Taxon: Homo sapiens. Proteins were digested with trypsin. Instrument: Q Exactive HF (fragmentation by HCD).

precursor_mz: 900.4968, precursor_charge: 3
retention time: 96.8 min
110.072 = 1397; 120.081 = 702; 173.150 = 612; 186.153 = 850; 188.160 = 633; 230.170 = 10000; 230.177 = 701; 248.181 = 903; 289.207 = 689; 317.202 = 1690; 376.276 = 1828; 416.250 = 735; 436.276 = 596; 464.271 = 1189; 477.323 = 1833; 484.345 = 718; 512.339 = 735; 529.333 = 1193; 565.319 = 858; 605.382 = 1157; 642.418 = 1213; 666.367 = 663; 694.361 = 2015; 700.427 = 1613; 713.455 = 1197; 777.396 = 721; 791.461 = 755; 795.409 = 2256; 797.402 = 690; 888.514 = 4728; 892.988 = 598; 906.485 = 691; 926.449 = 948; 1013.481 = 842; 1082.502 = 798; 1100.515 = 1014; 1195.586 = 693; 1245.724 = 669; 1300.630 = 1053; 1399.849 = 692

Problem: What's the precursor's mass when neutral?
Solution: Multiplying (m/z − 1.00728) by 3 gives a neutral mass of 2698.469 Da.

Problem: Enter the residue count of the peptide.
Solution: The peptide has 18 residues.

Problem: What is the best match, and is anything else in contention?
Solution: [+229.1629]-SFTETMSSLSPGK[+229.1629]PWQTK[+229.1629] 99%

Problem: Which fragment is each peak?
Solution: 120.081: immonium F, 230.170: tag ion, 289.207: a1, 317.202: b1, 376.276: y1, 436.276: a2, 464.271: b2, 477.323: y2, 512.339: int(PGK[+229.1629]), 565.319: b3, 605.382: y3, 666.367: a4, 694.361: b4, 700.427: y8^2+, 777.396: b5-H2O, 791.461: y4, 795.409: b5, 888.514: y5, 906.485: b13^2+, 926.449: b6, 1013.481: b7, 1082.502: b8-H2O, 1100.515: b8, 1195.586: b9-H2O, 1300.630: b10, 1399.849: y8

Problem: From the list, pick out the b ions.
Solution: b1, b2, b3, b4, b5, b6, b7, b8, b10 and b13.

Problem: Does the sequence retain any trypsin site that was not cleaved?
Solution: No, none.

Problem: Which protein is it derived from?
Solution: MYG1 exonuclease (MYG1, Q9HB07), residues 111 to 128.

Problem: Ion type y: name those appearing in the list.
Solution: y1, y2, y3, y4, y5 and y8.